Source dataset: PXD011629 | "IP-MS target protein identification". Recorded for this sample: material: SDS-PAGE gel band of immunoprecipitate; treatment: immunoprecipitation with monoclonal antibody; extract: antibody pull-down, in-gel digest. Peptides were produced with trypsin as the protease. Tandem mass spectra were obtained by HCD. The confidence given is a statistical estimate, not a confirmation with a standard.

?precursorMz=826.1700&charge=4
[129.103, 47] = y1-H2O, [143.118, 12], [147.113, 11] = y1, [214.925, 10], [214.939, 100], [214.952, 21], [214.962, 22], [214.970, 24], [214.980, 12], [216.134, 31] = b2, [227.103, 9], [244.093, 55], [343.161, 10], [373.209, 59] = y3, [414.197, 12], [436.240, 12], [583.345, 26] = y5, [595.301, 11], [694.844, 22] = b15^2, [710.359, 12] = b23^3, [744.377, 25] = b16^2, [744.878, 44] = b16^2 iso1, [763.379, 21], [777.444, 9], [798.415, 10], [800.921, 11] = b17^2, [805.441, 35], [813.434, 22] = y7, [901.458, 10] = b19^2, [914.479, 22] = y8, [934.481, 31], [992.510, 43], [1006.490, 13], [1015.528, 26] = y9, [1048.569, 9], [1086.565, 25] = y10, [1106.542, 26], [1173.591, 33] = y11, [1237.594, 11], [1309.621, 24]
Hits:
- SKVGGTKPAGGDFGEVLNSAANASATTTEPLPEK	0.90
Explained intensity: 44%; Backbone bonds with an ion: 13 of 33; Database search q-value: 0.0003; Protein match: Tumor protein D52 (TPD52, P55327); Position in protein: 186-219; Species: Homo sapiens; Observed mass: 3300.651 Da; Order taken from the database: S1-K2, V3-E15, N18-S19, A20-A23, T28-E29, P30-L31, P32-E33
Likely interfering peptide: VAPSKWEAVDESELEAQAVTTSK (3+, m/z 825.75): y4 436.240, b7 798.415, y8 805.441, y9 934.481